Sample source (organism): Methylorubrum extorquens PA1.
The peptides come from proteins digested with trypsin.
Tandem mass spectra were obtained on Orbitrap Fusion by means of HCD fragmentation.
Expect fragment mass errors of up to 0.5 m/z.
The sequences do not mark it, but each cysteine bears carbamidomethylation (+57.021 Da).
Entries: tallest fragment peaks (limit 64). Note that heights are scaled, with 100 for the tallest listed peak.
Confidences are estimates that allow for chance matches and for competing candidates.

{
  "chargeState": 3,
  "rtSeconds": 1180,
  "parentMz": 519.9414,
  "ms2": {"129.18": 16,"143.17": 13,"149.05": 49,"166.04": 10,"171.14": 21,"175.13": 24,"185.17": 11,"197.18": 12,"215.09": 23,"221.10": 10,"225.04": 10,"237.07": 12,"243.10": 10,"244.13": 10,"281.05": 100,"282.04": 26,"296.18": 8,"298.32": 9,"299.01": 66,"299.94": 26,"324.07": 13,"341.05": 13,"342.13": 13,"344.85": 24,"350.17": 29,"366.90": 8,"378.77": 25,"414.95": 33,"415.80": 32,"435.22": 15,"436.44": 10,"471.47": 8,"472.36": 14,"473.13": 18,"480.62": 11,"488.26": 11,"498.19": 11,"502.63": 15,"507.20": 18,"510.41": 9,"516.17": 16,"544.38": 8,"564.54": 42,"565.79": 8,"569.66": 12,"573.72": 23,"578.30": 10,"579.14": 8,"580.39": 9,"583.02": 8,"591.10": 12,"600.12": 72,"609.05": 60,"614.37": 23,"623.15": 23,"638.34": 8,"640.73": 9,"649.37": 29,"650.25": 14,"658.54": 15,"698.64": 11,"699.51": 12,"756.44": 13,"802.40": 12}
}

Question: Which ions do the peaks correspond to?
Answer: [(175.13, "y1 +R"), (609.05, "y11^2"), (658.54, "y12^2 +V"), (243.10, "b2 +EL"), (342.13, "b3 +V"), (614.37, "b12^2"), (580.39, "b6-H2O"), (215.09, "a2")]

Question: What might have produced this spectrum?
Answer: ELVANAADATDRRR, 99%